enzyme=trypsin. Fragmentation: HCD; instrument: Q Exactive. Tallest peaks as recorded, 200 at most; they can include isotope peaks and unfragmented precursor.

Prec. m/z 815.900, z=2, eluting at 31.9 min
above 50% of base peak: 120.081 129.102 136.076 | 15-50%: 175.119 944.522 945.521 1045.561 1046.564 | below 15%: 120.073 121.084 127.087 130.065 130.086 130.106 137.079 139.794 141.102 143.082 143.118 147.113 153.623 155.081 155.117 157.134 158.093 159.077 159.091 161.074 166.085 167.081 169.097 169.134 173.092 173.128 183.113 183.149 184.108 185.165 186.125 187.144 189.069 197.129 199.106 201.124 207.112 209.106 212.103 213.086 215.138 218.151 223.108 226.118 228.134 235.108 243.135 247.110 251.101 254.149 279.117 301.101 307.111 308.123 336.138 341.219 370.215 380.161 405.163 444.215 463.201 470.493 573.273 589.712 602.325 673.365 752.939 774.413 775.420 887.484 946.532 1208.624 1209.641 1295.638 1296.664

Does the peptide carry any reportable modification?
No, none.

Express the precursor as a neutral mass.
Applying (m/z − 1.00728) × 2 yields 1629.785 Da.

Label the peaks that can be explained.
- 175.119: y1
- 602.325: y5
- 673.365: y6
- 774.413: y7
- 887.484: y8
- 944.522: y9
- 1045.561: y10
- 1208.624: y11
- 189.069: b2
- 336.138: b3
- 158.093: y1-NH3
- 405.163: b4-H2O
- 161.074: a2
- 143.082: int. AA
- 155.081: int. TA-H2O
- 159.077: int. TG
- 173.092: int. TA
- 187.144: int. LT-CO
- 197.129: int. LT-H2O
- 207.112: int. FS-CO
- 215.138: int. LT
- 223.108: int. SY-CO
- 228.134: int. QV
- 235.108: int. FS
- 251.101: int. SY
- 279.117: int. MF
- 120.081: imm(F)
- 136.076: imm(Y)
- 121.084: imm(F) isotope
- 137.079: imm(Y) isotope
- 775.420: y7 isotope
- 945.521: y9 isotope
- 946.532: y9 2nd isotope
- 1046.564: y10 isotope

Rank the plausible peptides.
GMFSYTGLTAAQVER - 99%

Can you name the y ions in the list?
y1, y5, y6, y7, y8, y9, y10 and y11.